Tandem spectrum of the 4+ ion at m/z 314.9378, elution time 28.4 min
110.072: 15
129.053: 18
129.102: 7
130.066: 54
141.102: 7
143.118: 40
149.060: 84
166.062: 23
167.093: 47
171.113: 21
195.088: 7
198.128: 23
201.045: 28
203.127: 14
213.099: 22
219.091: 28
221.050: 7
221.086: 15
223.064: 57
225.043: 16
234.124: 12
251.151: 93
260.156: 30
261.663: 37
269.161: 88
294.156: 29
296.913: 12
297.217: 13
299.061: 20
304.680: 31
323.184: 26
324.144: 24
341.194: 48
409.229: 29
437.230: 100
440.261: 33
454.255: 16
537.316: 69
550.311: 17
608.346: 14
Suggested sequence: IHWIVAPVH(+57.02)K (75%)
Measured neutral mass: 1255.722 Da
Assignments:
341.194 y2
440.261 y3
537.316 y4
269.161 y4^2+
608.346 y5
304.680 y5^2+
251.151 b2
437.230 b3
550.311 b4
129.102 y1-H2O
323.184 y2-H2O
143.118 int. VA-CO
171.113 int. VA
294.156 int. VH(+57.02)
324.144 int. HW
110.072 imm. H

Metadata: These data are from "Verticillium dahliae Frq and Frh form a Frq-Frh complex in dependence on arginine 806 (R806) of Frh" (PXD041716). Sample organism: Verticillium dahliae JR2. Conditions of this sample: strain: JR2; material: mycelium; medium: simulated xylem medium (liquid); time: 2 days. The proteins underwent trypsin digestion. Fragmentation by HCD; spectra measured on Q Exactive HF.